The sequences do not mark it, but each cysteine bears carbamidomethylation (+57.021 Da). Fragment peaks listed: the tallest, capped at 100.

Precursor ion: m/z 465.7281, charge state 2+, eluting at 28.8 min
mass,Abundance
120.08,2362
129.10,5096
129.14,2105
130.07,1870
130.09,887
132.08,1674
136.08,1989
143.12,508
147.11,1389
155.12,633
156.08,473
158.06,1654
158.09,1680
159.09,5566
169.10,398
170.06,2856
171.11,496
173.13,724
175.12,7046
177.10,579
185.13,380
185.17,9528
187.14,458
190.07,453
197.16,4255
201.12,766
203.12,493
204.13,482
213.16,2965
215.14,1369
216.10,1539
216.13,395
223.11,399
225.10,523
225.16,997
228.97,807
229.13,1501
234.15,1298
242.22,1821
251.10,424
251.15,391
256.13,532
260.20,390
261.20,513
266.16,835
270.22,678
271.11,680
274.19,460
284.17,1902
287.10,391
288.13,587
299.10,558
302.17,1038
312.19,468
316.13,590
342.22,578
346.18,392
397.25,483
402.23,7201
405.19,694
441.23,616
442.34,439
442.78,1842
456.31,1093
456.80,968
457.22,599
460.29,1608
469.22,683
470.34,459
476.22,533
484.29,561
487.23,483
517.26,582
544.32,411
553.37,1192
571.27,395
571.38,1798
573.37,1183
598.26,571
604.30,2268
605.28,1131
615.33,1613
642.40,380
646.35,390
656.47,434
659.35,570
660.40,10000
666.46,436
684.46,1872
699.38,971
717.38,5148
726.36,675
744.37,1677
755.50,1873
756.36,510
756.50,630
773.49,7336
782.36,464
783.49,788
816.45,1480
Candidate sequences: {"WEMSLHK": "90%"}
PTMs: none; Molecular formula: C42H63N11O11S; Monoisotopic mass: 929.4429 Da; Share of listed intensity explained: 15%; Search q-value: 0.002
Marked peaks: 129.10: y1-H2O | 130.09: y1-NH3 | 147.11: y1 | 159.09: W immonium | 266.16: y2-H2O | 284.17: y2 | 288.13: a2 | 316.13: b2 | 397.25: y3 | 457.22: precursor-NH3^2 | 484.29: y4 | 615.33: y5 | 726.36: y6-H2O | 744.37: y6
Probably mixed in: IVISDPASK, charge 2, m/z 465.27; its peaks: 213.16: b2 | 234.15: y2 | 402.23: y4 | 517.26: y5 | 604.30: y6 | 717.38: y7

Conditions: Experimental condition: organism: Metallosphaera javensis; material: whole cells; treatment: none (host monoculture). Digestion protease: trypsin. Measured on Orbitrap Exploris 480 (HCD).